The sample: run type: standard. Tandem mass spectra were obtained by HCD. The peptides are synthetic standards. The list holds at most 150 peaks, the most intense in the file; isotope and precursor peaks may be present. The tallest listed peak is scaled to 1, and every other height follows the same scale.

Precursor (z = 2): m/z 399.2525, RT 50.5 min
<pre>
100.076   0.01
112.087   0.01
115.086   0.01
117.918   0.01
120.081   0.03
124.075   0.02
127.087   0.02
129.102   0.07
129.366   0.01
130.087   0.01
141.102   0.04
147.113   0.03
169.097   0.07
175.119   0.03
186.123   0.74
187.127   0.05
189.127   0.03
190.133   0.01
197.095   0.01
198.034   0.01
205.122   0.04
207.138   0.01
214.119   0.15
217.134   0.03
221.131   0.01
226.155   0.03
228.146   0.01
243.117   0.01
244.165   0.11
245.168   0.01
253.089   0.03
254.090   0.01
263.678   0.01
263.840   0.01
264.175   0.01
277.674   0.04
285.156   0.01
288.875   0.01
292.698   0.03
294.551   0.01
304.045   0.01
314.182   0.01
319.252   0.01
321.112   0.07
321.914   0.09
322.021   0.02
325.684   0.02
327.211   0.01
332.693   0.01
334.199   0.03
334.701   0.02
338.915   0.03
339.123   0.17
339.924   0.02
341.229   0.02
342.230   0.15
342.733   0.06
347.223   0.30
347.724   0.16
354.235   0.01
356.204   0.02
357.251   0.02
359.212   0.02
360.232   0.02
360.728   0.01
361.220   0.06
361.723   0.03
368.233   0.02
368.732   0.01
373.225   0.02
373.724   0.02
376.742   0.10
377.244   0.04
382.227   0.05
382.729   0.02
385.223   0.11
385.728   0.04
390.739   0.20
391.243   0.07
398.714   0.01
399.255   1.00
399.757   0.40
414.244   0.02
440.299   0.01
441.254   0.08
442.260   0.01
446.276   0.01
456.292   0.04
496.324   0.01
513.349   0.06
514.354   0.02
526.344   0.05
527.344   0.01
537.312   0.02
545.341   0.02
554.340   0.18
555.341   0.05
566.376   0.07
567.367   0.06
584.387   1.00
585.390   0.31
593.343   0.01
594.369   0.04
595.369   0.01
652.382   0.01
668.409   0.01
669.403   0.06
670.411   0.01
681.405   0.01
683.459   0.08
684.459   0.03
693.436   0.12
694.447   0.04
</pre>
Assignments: 147.113 is y1+ +K | 244.165 is y2+ +P | 357.251 is y3+ +L | 513.349 is y4+ +R | 584.387 is y5+ +A | 292.698 is y5++ | 683.459 is y6+ +V | 342.230 is y6++ | 214.119 is b2+ +NV | 285.156 is b3+ +A | 441.254 is b4+ +R | 221.131 is b4++ | 554.340 is b5+ +L | 277.674 is b5++ | 129.102 is y1-H2O+ | 130.087 is y1-NH3+ | 226.155 is y2-H2O+ | 496.324 is y4-NH3+ | 567.367 is y5-NH3+ | 197.095 is b2-NH3+ | 537.312 is b5-NH3+ | 186.123 is a2+ | 526.344 is a5+ | 390.739 is p-NH3++ | 399.255 is p++ | 228.146 is internal AR | 327.211 is internal VAR | 341.229 is internal ARL | 440.299 is internal VARL | 112.087 is imm(R-NH3) | 187.127 is a2+ isotope | 245.168 is y2+ isotope | 342.733 is y6++ isotope | 391.243 is p-NH3++ isotope | 399.757 is p++ isotope | 442.260 is b4+ isotope | 514.354 is y4+ isotope | 527.344 is a5+ isotope | 555.341 is b5+ isotope | 585.390 is y5+ isotope | 684.459 is y6+ isotope
Ranked matches:
1) NVARLPK | secure, 99%
Mods: none | Elemental formula: C35H64N12O9 | Theoretical neutral mass: 796.4919 Da | Explained intensity: 67% | Backbone bonds with an ion: 6 of 6 | Neutral mass: 796.490 Da | Residues whose order the peaks leave open: none